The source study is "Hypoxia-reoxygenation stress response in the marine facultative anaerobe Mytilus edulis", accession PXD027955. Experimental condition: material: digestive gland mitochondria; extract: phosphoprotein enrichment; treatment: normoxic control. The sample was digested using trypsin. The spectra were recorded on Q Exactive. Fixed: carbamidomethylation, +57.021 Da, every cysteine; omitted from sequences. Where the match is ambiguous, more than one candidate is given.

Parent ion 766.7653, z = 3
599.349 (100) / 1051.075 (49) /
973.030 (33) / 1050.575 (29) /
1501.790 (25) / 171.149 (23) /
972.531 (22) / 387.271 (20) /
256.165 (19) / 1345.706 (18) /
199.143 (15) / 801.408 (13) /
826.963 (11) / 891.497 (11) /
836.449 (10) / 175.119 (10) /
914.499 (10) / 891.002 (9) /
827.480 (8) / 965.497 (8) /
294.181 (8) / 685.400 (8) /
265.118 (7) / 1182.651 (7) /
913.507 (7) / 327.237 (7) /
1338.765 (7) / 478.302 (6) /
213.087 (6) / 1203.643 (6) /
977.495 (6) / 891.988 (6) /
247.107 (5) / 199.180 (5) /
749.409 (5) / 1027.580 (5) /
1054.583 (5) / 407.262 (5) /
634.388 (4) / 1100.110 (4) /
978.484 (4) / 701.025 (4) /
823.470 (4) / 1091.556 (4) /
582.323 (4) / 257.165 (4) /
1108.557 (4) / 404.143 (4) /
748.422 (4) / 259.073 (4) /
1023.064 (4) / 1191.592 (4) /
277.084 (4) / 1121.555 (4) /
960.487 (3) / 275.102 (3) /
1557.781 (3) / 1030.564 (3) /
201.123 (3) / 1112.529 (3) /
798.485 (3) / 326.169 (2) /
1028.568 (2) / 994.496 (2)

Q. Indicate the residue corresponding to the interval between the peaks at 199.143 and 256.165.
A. The difference is 57.022, which corresponds to glycine (G), residue mass 57.021.

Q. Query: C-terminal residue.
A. That is arginine (R).

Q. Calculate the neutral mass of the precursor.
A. With 1.00728 as the proton mass, (m/z − 1.00728) × 3 = 2297.274 Da.

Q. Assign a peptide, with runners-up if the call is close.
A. VVGVYQGTRPTLLISDPDIVR
Certainty: confident

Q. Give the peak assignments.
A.
171.149 a2
175.119 y1
199.143 b2
201.123 internal-IS
213.087 internal-DP
256.165 b3
326.169 internal-PDI
387.271 y3
582.323 y5-17
599.349 y5
801.408 y7
826.963 y15^2+
891.002 y16^2+
891.497 y16^2+ iso1
914.499 y8
972.531 y17^2+
973.030 y17^2+ iso1
1027.580 y9
1050.575 y19^2+
1051.075 y19^2+ iso1
1100.110 y20^2+
1338.765 y12

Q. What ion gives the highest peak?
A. m/z 599.349 is identified as y5, representing the last 5 residues (PDIVR), charge 1+.

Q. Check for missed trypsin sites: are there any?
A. Count: 0.

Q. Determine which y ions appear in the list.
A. y1, y3, y5, y7, y8, y9, y12, y15, y16, y17, y19 and y20.